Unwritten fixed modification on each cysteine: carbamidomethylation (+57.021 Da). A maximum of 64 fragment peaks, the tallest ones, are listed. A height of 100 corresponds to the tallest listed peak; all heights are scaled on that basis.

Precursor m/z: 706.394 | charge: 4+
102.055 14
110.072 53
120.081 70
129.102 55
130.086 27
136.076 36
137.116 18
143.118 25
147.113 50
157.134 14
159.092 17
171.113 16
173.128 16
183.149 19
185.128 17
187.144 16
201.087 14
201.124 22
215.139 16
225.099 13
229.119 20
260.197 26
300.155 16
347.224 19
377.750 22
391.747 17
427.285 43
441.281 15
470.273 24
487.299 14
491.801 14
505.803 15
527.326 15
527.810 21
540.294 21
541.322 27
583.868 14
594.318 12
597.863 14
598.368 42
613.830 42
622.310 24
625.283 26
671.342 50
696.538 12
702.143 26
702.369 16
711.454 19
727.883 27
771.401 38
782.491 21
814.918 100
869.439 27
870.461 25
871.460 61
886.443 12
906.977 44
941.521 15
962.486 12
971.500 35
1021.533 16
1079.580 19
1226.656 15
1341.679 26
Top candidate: RAIEKLAVEALSSLDGDLAGRYYALK, probability 0.99
Modifications: none
Calculated mass: 2821.5338 Da
Matched intensity: 65%
Backbone bonds with an ion: 16 of 25
Protein: Creatine kinase B-type (CKB, P12277)
Protein's organism: Homo sapiens
Precursor neutral mass: 2821.547 Da
Fragment ions:
102.055 → immonium E
129.102 → y1-H2O
130.086 → y1-NH3
136.076 → immonium Y
143.118 → internal AV-CO
147.113 → y1
157.134 → internal AI-CO
171.113 → internal AV
173.128 → internal LS-CO
185.128 → internal AI
201.087 → internal EA
201.124 → internal LS
229.119 → internal VE
260.197 → y2
300.155 → internal AVE
347.224 → b6-H2O++
391.747 → b7++
441.281 → b8++
470.273 → b4
505.803 → b9++
527.810 → y9++
541.322 → b10++
597.863 → b11++
598.368 → b5
613.830 → y11++
671.342 → y12++
711.454 → b6
727.883 → y13++
771.401 → y14++
782.491 → b7
814.918 → y15++
871.460 → y16++
906.977 → y17++
941.521 → y8
962.486 → y18-H2O++
971.500 → y18++
1226.656 → y11
1341.679 → y12

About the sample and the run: The biological source of the sample is Homo sapiens. Digestion protease: trypsin. The spectra were recorded with HCD fragmentation.